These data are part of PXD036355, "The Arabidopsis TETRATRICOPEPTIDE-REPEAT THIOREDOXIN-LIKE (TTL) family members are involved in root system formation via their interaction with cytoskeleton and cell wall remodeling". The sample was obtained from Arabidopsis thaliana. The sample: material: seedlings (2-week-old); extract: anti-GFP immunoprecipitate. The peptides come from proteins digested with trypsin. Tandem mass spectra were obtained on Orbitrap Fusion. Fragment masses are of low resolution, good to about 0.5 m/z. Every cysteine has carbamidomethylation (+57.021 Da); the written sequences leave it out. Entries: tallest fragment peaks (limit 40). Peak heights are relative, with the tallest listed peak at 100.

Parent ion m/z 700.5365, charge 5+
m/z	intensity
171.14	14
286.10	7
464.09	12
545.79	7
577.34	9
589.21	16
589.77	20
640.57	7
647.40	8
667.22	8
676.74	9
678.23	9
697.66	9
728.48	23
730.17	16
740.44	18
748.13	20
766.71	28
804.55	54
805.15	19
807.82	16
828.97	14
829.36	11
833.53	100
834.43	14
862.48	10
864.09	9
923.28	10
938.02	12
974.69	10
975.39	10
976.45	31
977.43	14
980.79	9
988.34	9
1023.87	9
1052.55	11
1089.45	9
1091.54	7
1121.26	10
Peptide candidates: {"GIDFKEDGNILGHKLEYNYN[Deamidated]SHNVYIMADK": "tentative, 45%", "GIDFKEDGNILGHKLEYNYNSHN[Deamidated]VYIMADK": "doubtful, 35%", "GIDFKEDGNILGHKLEYN[Deamidated]YNSHNVYIMADK": "doubtful, 10%"}
Localization is not certain.
Source protein: Green fluorescent protein (GFP, P42212); Observed mass: 3497.646 Da
What each peak is (first sequence): b2+ (171.14); b3+ (286.10); y4+ (464.09); y5+ (577.34); y10++ (589.21); y12++ (728.48); y6+ (740.44); y19+++ (766.71); y20+++ (804.55); b8+ (862.48); b9+ (976.45); b9+ M+1 (977.43); y16++ (988.34); b10+ (1089.45)